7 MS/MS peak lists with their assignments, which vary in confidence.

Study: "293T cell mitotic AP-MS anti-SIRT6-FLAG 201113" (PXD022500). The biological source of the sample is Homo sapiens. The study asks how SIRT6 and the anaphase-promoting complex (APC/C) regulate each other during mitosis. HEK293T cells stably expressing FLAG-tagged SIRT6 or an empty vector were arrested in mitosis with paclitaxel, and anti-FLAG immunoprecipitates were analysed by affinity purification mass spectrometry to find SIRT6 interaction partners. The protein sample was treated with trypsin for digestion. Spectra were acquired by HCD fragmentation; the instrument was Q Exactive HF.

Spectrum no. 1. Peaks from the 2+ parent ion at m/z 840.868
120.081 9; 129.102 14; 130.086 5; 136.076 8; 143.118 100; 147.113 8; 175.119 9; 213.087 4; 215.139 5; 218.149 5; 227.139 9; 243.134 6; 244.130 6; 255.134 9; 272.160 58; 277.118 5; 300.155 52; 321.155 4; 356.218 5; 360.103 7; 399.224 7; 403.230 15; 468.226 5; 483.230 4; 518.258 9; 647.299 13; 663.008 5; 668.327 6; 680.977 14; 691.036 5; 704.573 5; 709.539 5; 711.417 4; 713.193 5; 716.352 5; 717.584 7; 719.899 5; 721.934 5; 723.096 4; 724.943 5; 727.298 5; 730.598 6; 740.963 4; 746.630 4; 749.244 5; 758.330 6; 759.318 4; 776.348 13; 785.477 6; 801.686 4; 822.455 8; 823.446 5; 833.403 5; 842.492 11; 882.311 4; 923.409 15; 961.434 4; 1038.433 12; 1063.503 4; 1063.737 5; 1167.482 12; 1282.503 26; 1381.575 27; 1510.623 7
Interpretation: (cam)-LEVDEDFEEDNAAK (75%); or LE(cam)VDEDFEEDNAAK (10%)
Positional isomers that this scan does not fully resolve.
Species: Homo sapiens
Interpreted peaks under the best match:
immonium F: 120.08
y1-H2O: 129.10
y1-NH3: 130.09
a1: 143.12
y1: 147.11
y2: 218.15
a2: 272.16
internal FE: 277.12
b2: 300.16
internal DED: 360.10
b3: 399.22
y4: 403.23
y5: 518.26
y6: 647.30
b6: 758.33
y7-NH3: 759.32
y7: 776.35
y8: 923.41
y9: 1038.43
y10: 1167.48
y11: 1282.50
y12: 1381.58
y13: 1510.62

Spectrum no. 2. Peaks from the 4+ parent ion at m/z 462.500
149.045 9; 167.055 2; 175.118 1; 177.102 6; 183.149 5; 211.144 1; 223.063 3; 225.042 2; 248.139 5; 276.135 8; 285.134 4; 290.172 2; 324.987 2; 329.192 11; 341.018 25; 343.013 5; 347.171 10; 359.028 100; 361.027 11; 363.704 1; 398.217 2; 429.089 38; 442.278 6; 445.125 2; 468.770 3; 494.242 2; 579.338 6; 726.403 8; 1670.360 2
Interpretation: (cam)-FAAFFGNVPIFHIPGR (70%)
Interpreted peaks:
y1: 175.12
a1: 177.10
a2: 248.14
b2: 276.14
y5^2+: 290.17
y3: 329.19
b3: 347.17
y6^2+: 363.70
internal IFH: 398.22
y4: 442.28
y8^2+: 468.77
b4: 494.24
y5: 579.34
y6: 726.40

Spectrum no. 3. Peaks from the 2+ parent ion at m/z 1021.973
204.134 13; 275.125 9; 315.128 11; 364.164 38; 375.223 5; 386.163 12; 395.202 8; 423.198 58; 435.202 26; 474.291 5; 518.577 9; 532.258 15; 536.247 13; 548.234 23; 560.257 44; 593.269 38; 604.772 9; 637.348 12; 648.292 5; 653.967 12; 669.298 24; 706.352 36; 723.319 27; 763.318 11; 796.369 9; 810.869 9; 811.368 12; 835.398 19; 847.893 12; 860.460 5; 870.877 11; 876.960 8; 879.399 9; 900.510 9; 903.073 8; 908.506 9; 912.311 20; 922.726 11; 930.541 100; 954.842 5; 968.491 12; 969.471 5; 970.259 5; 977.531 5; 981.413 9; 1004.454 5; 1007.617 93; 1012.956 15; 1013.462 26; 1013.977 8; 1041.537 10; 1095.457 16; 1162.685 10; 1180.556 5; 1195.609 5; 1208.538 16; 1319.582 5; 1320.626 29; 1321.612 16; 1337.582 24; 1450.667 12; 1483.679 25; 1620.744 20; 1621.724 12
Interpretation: (fo)-TGVHHYSGNNIELGTAC(cam)GK (55%); or T(fo)GVHHYSGNNIELGTAC(cam)GK (25%)
Positional isomers that this scan does not fully resolve.
Interpreted peaks under the best match:
y2: 204.13
internal HH: 275.13
y3: 364.16
a4: 395.20
b4: 423.20
y4: 435.20
a5: 532.26
y5: 536.25
b10^2+: 548.23
b5: 560.26
y6: 593.27
b11^2+: 604.77
b12^2+: 669.30
y7: 706.35
b6: 723.32
b15-NH3^2+: 796.37
y15^2+: 810.87
y15^2+ iso1: 811.37
y8: 835.40
y16-NH3^2+: 870.88
y16^2+: 879.40
b9: 981.41
parent-H2O^2+: 1012.96
parent-NH3^2+: 1013.46
b10: 1095.46
b11: 1208.54
b12-H2O: 1319.58
y13: 1320.63
b12: 1337.58
b13: 1450.67
y14: 1483.68
y15: 1620.74

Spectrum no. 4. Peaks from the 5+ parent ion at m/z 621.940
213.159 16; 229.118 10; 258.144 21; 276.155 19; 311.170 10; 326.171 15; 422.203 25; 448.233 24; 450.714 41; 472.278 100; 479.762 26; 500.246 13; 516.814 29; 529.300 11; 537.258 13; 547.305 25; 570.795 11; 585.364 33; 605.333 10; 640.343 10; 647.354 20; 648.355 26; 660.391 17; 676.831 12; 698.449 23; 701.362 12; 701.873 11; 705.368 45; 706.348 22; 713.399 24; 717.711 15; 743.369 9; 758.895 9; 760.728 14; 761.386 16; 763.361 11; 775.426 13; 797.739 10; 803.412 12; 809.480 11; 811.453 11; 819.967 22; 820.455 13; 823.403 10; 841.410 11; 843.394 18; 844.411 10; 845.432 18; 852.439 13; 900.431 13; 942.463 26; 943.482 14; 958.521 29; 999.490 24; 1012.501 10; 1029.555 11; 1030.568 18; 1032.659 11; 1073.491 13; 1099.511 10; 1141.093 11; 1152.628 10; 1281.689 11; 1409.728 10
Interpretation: unassigned

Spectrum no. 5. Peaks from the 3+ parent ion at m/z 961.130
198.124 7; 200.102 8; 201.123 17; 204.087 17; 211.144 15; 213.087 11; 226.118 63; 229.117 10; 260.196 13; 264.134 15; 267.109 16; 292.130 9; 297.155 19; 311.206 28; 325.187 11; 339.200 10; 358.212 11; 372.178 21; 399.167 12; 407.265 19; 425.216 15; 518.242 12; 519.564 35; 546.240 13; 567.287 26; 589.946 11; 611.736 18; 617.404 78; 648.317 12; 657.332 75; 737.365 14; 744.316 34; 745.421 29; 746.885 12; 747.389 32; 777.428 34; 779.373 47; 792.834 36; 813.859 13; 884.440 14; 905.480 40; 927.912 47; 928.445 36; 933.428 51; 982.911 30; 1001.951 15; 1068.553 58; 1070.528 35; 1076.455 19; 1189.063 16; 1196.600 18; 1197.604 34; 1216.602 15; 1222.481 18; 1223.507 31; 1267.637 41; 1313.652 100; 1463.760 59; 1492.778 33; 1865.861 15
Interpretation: AGPLPDWFWSAC(cam)PQAQYQC(cam)PLFLK selected as M+1 (99%)
Cleavages seen: 14 of 23
Species: Homo sapiens
Interpreted peaks:
a3: 198.12
b3: 226.12
y2: 260.20
internal PQA: 297.16
a4: 311.21
b4: 339.20
internal PLF: 358.21
internal PDW: 399.17
y3: 407.27
internal PQAQ: 425.22
internal C(cam)PLF: 518.24
y5: 617.40
b7: 737.37
y12^2+: 746.89
y12^2+ iso1: 747.39
y6: 777.43
b8: 884.44
y7: 905.48
y8: 1068.55
b9: 1070.53
y9: 1196.60
y9 iso1: 1197.60
y10: 1267.64
y12: 1492.78

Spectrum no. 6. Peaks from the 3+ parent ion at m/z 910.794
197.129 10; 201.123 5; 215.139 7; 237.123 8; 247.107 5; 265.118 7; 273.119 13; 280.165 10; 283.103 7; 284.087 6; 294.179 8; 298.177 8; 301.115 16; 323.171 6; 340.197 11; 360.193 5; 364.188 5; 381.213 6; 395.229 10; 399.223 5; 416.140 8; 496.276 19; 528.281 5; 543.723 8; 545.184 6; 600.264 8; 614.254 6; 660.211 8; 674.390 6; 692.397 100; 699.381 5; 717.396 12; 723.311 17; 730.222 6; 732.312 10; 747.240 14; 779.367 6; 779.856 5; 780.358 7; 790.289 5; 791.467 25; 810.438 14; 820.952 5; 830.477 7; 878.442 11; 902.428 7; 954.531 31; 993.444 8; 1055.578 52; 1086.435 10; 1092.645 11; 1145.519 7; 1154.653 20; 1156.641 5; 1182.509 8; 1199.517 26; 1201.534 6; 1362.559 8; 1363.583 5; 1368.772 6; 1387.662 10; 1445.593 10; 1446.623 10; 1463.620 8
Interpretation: (cam)-NEDEDSPNKLYTLVTYVPVTTFK (50%); or NE(cam)DEDSPNKLYTLVTYVPVTTFK (20%)
Positional isomers that this scan does not fully resolve.
Interpreted peaks under the best match:
internal VP: 197.13
internal VT: 201.12
internal TL: 215.14
internal YT-CO: 237.12
internal YT-H2O: 247.11
internal YT: 265.12
a2: 273.12
b2-H2O: 283.10
b2-NH3: 284.09
y2: 294.18
y5^2+: 298.18
b2: 301.12
internal PNK: 340.20
internal YVP: 360.19
internal VTY: 364.19
y3: 395.23
internal PVTT: 399.22
b3: 416.14
y4: 496.28
b9^2+: 543.72
b4: 545.18
b10^2+: 600.26
b5: 660.21
y6-H2O: 674.39
y6: 692.40
internal PNKLYT: 717.40
b12-H2O^2+: 723.31
b6-NH3: 730.22
b12^2+: 732.31
b6: 747.24
b13-H2O^2+: 779.86
b13-H2O^2+ iso1: 780.36
y7: 791.47
y8: 954.53
y9: 1055.58
b9: 1086.44
y10: 1154.65
b10: 1199.52
y12: 1368.77
b12: 1463.62

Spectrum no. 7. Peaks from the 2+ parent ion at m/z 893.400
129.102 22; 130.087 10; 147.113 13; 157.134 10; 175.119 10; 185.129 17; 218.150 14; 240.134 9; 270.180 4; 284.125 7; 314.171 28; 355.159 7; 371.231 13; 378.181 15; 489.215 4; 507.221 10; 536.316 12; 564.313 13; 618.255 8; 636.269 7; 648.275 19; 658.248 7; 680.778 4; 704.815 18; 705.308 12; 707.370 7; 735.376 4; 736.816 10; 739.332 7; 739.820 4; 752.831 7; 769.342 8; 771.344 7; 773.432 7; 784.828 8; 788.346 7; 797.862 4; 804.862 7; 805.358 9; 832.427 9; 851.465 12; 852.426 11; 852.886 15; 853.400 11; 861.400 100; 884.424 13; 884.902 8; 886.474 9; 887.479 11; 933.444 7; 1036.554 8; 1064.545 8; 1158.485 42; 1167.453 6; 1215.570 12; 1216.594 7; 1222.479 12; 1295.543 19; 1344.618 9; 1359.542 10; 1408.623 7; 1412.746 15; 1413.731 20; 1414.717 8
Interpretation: LAELHGNM(ox)FVEEC(cam)AK plus a sodium ion in place of a proton (+21.982 Da), site not determined (90%)
Species: Homo sapiens
Interpreted peaks:
y1-H2O: 129.10
y1-NH3: 130.09
y1: 147.11
a2: 157.13
b2: 185.13
y2: 218.15
b3: 314.17
y3: 378.18
y4-H2O: 489.22
y4: 507.22
a5: 536.32
b5: 564.31
y5: 658.25
b12^2+: 704.82
b7: 735.38
y12^2+: 736.82
b13^2+: 784.83
parent-CH4SO^2+: 861.40
y10-CH4SO: 1158.49
b11-CH4SO: 1215.57
y10: 1222.48
y11-CH4SO: 1295.54
b12-CH4SO: 1344.62
y11: 1359.54
b12: 1408.62